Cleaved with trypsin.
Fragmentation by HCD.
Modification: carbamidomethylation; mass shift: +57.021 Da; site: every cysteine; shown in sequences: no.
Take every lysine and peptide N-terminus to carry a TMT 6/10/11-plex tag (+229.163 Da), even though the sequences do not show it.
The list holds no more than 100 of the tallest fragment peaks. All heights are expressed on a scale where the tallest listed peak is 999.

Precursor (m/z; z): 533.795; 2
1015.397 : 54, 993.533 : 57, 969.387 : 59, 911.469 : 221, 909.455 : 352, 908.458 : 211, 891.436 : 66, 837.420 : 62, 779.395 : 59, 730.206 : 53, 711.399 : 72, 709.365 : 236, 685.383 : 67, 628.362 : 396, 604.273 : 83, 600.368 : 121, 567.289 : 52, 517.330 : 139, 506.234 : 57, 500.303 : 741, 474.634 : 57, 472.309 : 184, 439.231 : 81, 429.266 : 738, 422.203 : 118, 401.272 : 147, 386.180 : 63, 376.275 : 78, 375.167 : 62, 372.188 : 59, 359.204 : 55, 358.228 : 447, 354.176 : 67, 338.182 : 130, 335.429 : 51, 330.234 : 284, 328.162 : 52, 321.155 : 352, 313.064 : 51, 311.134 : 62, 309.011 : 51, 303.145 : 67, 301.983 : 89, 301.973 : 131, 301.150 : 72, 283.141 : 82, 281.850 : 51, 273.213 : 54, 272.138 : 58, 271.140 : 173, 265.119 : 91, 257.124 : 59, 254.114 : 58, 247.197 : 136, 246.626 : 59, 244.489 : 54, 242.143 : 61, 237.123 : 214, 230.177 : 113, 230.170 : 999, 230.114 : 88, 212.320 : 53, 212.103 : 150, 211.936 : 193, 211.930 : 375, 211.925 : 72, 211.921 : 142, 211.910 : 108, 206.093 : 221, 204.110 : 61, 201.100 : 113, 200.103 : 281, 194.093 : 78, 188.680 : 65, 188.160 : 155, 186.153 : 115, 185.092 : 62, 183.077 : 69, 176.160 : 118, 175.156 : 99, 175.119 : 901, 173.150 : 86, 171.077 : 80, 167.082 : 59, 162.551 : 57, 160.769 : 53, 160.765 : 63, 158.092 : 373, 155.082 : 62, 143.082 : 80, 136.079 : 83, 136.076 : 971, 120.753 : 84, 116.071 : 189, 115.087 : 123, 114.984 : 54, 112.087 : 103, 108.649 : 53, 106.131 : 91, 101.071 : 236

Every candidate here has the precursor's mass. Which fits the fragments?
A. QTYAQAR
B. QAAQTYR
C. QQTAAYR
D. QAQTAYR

The answer is B, QAAQTYR. b and y ions that find a matching peak: 3 for A, 9 for B, 4 for C and 5 for D.

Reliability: confident, 99%
Labelled peaks: 101.071 [Q immonium], 112.087 [R-NH3 immonium], 115.087 [internal AA-CO], 136.076 [Y immonium], 143.082 [internal AA], 158.092 [y1-NH3], 175.119 [y1], 200.103 [internal AQ], 212.103 [internal QT-H2O], 230.114 [internal QT], 230.170 [whole tag], 237.123 [internal TY-CO], 265.119 [internal TY], 271.140 [internal AAQ], 283.141 [internal AQT-H2O], 301.150 [internal AQT], 321.155 [y2-NH3], 330.234 [a1], 338.182 [y2], 358.228 [b1], 372.188 [internal AAQT], 401.272 [a2], 422.203 [y3-NH3], 429.266 [b2], 439.231 [y3], 472.309 [a3], 500.303 [b3], 567.289 [y4], 600.368 [a4], 628.362 [b4], 709.365 [y6], 711.399 [b5-H2O]